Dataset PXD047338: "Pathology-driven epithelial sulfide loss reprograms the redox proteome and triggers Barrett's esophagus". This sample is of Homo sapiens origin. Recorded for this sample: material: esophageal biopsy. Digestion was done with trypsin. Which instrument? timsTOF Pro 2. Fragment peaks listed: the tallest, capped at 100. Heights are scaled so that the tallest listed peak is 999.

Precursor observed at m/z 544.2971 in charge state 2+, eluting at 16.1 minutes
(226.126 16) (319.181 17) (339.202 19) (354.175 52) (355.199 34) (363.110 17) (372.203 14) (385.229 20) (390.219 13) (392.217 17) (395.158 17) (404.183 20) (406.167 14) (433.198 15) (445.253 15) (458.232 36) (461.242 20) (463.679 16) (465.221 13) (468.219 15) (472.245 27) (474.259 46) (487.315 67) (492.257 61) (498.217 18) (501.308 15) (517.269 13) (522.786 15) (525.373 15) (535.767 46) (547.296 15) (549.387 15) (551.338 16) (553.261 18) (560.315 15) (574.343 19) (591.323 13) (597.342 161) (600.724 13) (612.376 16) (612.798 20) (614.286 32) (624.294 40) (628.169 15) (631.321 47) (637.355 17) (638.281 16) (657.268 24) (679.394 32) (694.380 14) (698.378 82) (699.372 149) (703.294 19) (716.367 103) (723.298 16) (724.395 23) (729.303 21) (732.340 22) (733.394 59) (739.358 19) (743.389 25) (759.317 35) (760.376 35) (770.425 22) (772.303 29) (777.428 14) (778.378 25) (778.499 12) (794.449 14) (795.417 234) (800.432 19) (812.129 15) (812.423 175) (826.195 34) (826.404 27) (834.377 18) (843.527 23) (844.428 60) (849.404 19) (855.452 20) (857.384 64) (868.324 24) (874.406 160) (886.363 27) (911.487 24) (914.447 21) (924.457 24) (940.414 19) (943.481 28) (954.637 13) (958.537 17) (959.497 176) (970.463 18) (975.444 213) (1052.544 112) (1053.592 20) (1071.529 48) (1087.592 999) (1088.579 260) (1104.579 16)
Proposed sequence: KFNTPQQPK
Estimated probability: 99%
Close rivals: none
Monoisotopic mass: 1086.5822 Da; Explained intensity: 37%; Cleavages seen: 6 of 8; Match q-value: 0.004; Taxon: Homo sapiens; Precursor neutral mass: 1086.580 Da; Cleavage: one end was not made by the enzyme
Identified fragments:
355.199: y3-NH3
372.203: b3-H2O
390.219: b3
597.342: y5
698.378: y6
716.367: b6
812.423: y7
844.428: b7
924.457: b8-NH3
959.497: y8
1087.592: p